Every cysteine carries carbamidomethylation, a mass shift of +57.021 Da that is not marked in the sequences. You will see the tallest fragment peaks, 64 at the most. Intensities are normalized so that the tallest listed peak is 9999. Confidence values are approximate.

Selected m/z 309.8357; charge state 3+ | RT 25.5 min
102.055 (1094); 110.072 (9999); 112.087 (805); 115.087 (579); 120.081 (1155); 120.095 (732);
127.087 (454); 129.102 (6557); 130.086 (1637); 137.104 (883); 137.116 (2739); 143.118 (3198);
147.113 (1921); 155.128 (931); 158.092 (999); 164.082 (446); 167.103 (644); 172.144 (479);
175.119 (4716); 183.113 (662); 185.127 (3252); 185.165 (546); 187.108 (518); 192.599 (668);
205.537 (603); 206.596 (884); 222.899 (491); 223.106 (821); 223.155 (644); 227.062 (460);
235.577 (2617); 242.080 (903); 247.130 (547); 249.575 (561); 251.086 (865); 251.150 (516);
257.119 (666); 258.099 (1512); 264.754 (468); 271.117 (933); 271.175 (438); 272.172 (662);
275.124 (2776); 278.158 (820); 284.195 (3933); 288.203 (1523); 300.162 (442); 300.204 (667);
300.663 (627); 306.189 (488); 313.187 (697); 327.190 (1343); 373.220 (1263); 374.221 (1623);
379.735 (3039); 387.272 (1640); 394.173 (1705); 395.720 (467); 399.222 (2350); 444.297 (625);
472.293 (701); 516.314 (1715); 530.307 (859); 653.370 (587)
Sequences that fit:
- HHHEVLR | 99%
PTMs: none | Molecular formula: C40H62N16O10 | Organism: Homo sapiens | Observed mass: 926.485 Da | Order not fixed by the main ion series: none
Annotation:
imm. E 102.06
imm. H 110.07
imm. R-NH3 112.09
y1-NH3 158.09
y1 175.12
b3++ 206.60
a2 247.13
b4++ 271.12
y2-NH3 271.18
b2 275.12
y2 288.20
y5++ 327.19
y3 387.27
b3-H2O 394.17
y6++ 395.72
y4 516.31
y5 653.37

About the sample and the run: Biological source: Homo sapiens. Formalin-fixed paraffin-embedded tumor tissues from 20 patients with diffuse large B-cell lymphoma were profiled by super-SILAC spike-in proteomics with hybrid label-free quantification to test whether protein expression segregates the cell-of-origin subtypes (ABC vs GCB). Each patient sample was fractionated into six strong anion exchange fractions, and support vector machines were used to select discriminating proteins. Sample conditions: material: formalin-fixed paraffin-embedded tumor tissue; clinical group: diffuse large B-cell lymphoma; mixed: patient tumor and super-SILAC cell line standard; extract: tryptic peptides, strong anion exchange fractionation. The protein sample was treated with trypsin for digestion. Fragmentation technique: HCD.